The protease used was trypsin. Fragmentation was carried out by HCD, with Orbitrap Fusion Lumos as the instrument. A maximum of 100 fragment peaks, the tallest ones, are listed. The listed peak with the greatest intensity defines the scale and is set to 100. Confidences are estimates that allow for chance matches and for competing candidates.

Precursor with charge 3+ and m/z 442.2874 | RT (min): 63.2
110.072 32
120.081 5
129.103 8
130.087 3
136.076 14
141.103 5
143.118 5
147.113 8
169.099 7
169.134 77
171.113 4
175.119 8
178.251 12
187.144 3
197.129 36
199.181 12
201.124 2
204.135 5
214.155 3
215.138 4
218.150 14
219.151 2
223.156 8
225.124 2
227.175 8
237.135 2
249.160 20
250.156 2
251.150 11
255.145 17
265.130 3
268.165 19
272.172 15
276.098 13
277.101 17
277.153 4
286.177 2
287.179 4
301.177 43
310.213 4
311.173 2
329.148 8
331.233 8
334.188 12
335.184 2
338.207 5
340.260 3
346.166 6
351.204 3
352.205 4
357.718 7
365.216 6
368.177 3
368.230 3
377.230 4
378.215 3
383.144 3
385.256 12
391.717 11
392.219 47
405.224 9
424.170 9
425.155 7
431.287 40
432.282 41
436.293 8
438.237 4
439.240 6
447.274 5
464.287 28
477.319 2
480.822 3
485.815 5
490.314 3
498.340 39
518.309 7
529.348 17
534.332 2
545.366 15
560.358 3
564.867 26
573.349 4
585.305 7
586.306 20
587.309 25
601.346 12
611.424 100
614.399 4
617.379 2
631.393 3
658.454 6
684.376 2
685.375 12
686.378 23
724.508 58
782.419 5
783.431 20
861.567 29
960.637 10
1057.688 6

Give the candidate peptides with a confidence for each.
PVAPVHILIIPR
P(correct): 99%

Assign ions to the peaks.
110.072 is imm(H); 141.103 is internal AP-CO; 143.118 is internal VA-CO; 169.099 is internal AP; 169.134 is a2; 171.113 is internal VA; 175.119 is y1; 197.129 is b2; 199.181 is internal IL-CO; 223.156 is internal HI-CO; 227.175 is internal IL; 237.135 is internal VH; 250.156 is b3-H2O; 251.150 is internal HI; 255.145 is y2-NH3; 268.165 is b3; 272.172 is y2; 301.177 is b6²⁺; 334.188 is internal PVH; 340.260 is internal ILI; 357.718 is b7²⁺; 365.216 is b4; 368.230 is y3-NH3; 385.256 is y3; 405.224 is internal APVH; 431.287 is y7²⁺; 436.293 is a5; 447.274 is internal PVHI; 464.287 is b5; 477.319 is internal HILI; 480.822 is y8²⁺; 498.340 is y4; 529.348 is y9²⁺; 560.358 is internal PVHIL; 564.867 is y10²⁺; 573.349 is a6; 601.346 is b6; 611.424 is y5; 614.399 is y11²⁺; 724.508 is y6; 861.567 is y7; 960.637 is y8; 1057.688 is y9

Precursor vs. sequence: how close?
A theoretical m/z of 442.2870 puts the error at +1.0 ppm.

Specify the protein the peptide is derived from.
Histidine triad (HIT) protein (Moth_0589, Q2RKX0), residues 34 to 45; it is shared, with other genes numbering 2.